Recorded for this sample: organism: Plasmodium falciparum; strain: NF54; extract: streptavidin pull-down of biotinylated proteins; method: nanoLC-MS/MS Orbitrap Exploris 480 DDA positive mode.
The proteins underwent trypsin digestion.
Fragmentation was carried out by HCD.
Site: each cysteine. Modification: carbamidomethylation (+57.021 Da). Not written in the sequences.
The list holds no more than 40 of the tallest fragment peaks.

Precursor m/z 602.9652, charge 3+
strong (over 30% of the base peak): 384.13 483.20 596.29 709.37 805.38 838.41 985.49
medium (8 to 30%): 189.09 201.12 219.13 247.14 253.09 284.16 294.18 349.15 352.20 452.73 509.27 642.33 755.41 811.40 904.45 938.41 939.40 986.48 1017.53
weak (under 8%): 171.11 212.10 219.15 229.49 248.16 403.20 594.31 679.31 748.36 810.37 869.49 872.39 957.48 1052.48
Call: TLHPN[Deamidated]DMEILSNFFK
Certainty: 85%
Lower-ranked matches: none
Calculated monoisotopic mass: 1805.8658 Da
Precursor mass error: +4.4 ppm
Explained intensity: 14%
Bonds covered: 6 of 14
Observed mass: 1805.874 Da
Order taken from the database: T1-H3, P4-D6, M7-E8, S11-F13, F14-K15
Labelled peaks: 294.18 y2, 352.20 b3, 642.33 y5, 679.31 b6, 748.36 b13-H2O++, 755.41 y6, 939.40 b8, 1052.48 b9